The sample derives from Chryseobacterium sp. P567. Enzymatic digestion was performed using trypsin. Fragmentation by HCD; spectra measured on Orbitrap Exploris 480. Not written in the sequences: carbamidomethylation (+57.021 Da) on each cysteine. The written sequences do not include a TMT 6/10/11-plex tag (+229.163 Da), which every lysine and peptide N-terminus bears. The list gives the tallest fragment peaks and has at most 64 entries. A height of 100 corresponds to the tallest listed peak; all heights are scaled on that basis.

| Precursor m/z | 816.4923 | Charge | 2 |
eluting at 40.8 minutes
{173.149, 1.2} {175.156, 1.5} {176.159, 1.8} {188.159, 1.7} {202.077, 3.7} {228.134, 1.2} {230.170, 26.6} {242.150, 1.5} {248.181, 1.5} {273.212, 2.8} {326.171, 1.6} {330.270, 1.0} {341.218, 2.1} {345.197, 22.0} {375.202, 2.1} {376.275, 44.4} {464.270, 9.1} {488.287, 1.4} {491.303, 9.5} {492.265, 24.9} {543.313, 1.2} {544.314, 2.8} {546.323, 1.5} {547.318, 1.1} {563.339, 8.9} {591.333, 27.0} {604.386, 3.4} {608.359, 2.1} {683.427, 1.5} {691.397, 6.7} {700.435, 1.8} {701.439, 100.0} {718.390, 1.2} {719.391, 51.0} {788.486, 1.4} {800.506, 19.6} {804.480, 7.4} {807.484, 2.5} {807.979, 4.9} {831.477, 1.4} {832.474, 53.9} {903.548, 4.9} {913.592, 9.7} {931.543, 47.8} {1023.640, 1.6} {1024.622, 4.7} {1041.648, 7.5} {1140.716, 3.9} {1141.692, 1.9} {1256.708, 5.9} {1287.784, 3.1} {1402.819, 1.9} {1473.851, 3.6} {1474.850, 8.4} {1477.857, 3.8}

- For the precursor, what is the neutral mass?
  1630.970 Da, obtained as 2 × (m/z − 1.00728).

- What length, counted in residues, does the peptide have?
  Residues: 10.

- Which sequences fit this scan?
  * DFVQLVPLDK, 99%

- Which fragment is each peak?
  y4+ = 701.439, b5+ = 832.474, b4+ = 719.391, b6+ = 931.543, y1+ = 376.275, b3+ = 591.333, intact tag = 230.170, b2+ = 492.265, b1+ = 345.197, y5+ = 800.506, y6+ = 913.592, y2+ = 491.303, a2+ = 464.270, a3+ = 563.339, y7+ = 1041.648, a5+ = 804.480, a4+ = 691.397, b9+ = 1256.708, precursor-NH3++ = 807.979, a6+ = 903.548, y7-NH3+ = 1024.622, y8+ = 1140.716, y3+ = 604.386, y9+ = 1287.784, precursor-H2O++ = 807.484, internal VQL = 341.218, internal FVQ = 375.202, y7-H2O+ = 1023.640, internal PLD = 326.171, y4-H2O+ = 683.427, internal QL = 242.150, internal FVQL = 488.287, internal VQ = 228.134

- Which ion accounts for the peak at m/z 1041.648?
  The signal at m/z 1041.648 corresponds to y7+, namely the last 7 residues (QLVPLDK), charge 1+.

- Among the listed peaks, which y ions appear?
  y1, y2, y3, y4, y5, y6, y7, y8 and y9.

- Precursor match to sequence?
  m/z (calc) = 816.4923; error = 0.0 ppm.